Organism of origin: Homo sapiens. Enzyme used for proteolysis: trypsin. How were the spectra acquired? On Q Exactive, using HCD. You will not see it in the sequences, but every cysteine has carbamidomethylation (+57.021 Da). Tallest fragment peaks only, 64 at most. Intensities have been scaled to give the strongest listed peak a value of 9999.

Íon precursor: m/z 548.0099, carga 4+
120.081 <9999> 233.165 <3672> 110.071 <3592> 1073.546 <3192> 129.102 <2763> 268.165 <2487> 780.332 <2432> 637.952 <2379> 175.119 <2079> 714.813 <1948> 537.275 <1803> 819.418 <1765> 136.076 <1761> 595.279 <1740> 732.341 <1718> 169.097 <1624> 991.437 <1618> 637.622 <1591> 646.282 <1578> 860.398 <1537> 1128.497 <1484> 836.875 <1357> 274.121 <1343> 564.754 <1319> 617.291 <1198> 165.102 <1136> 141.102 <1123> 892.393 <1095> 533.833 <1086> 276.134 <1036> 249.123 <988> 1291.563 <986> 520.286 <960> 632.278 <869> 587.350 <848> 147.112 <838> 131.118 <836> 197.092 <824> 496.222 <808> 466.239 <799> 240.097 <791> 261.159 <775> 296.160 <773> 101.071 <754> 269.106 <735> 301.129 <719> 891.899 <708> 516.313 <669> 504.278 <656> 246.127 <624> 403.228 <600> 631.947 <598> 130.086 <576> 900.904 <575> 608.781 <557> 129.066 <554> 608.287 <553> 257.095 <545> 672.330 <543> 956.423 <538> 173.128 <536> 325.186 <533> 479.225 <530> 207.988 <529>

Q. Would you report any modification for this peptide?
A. No modification to report.

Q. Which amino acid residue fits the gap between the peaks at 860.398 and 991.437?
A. The gap equals 131.039 and corresponds to methionine (M), which has a residue mass of 131.040.

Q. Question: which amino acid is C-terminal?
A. R = arginine.

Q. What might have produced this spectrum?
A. LFQQIMHYHMQHEQYR
Confidence: confident

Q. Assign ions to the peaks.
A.
  175.119 y1 +R
  466.239 y3 +QY
  595.279 y4 +E
  732.341 y5 +H
  860.398 y6 +Q
  991.437 y7 +M
  496.222 y7^2+
  1128.497 y8 +H
  564.754 y8^2+
  1291.563 y9 +Y
  646.282 y9^2+
  714.813 y10^2+ +H
  780.332 y11^2+ +M
  836.875 y12^2+ +I
  900.904 y13^2+ +Q
  261.159 b2 +LF
  891.899 y13-18^2+
  892.393 y13-17^2+
  956.423 y14-17^2+
  233.165 a2
  269.106 int(MH)
  276.134 int(FQ)
  301.129 int(HY)
  101.071 imm(Q)
  110.071 imm(H)
  120.081 imm(F)
  136.076 imm(Y)

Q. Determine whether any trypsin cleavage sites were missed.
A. None were missed.

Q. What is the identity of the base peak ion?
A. m/z 120.081 is labelled imm(F), which refers to the immonium ion of phenylalanine.

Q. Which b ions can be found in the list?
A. b2.

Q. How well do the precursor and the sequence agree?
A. We calculate m/z 548.0096, so the error is +0.5 ppm.